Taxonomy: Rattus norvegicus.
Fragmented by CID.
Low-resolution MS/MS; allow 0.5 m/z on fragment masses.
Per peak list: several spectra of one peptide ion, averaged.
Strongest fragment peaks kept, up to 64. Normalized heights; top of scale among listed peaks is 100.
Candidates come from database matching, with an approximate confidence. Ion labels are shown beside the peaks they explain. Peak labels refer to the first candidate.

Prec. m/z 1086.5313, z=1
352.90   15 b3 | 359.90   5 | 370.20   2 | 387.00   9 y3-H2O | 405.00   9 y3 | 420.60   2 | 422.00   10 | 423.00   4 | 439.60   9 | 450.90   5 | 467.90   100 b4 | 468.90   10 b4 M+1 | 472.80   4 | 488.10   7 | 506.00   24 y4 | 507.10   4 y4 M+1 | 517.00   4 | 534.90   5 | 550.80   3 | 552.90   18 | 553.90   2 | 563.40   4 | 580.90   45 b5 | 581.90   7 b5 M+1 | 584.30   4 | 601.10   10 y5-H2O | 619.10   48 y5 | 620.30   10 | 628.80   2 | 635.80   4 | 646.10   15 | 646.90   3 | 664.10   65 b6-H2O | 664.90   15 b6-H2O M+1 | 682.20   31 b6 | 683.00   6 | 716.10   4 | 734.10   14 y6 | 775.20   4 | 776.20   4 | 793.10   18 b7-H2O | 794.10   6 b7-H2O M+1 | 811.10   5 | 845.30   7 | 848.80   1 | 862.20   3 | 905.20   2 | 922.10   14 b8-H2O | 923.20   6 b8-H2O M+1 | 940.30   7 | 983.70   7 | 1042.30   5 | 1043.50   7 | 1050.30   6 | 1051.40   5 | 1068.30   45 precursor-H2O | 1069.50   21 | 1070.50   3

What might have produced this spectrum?
  Q(pyro)LQDLTEEK, confident, 99%

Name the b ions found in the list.
b3, b4, b5 and b6.

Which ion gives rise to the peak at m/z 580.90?
Ion: b5. m/z: 580.90. Corresponds to the first 5 residues (QLQDL), charge 1+.